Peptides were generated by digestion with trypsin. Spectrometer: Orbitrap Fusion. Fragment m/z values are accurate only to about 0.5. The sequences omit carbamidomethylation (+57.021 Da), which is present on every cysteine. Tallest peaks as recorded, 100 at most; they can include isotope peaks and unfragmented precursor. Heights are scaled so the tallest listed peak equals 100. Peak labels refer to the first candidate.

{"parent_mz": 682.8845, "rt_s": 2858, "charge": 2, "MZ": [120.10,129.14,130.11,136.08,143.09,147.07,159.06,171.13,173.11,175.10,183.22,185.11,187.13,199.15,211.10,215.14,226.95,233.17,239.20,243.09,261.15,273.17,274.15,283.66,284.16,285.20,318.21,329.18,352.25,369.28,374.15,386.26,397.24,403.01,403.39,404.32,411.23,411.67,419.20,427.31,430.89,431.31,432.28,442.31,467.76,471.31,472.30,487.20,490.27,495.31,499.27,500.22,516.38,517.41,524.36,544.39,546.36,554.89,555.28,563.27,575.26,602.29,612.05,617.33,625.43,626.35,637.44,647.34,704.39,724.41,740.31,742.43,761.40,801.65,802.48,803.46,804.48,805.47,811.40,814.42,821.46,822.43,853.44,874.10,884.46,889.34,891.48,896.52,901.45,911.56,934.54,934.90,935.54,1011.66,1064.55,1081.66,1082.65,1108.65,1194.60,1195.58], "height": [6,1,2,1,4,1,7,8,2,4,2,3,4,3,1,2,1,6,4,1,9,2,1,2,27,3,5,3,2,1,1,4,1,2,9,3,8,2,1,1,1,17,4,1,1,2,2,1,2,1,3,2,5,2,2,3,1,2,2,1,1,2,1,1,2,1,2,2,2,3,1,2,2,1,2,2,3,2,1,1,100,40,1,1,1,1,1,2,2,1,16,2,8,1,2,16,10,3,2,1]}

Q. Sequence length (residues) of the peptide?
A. 12 residues long.

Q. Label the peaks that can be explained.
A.
175.10  y1 +R
724.41  y6
821.46  y7 +P
411.23  y7^2
934.54  y8 +I
1081.66  y9 +F
1194.60  y10 +L
171.13  b2 +GI
284.16  b3 +L
431.31  b4 +F
544.39  b5 +I
386.26  y3-NH3
803.46  y7-H2O
804.48  y7-NH3
143.09  a2
516.38  a5
403.39  y3 or a4
120.10  Imm-F
432.28  b4+i
822.43  y7+i
1082.65  y9+i
1195.58  y10+i

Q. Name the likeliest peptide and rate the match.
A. GILFIPSFSVER (99%)

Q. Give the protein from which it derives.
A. Beta-lactamase domain protein (Nmar_1539, A9A4Y1), residues 217 to 228.

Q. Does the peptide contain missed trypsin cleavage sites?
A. No, none.

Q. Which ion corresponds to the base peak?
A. The m/z 821.46 peak is y7, meaning the last 7 residues (PSFSVER), charge 1+.

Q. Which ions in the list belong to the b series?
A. b2, b3, b4 and b5.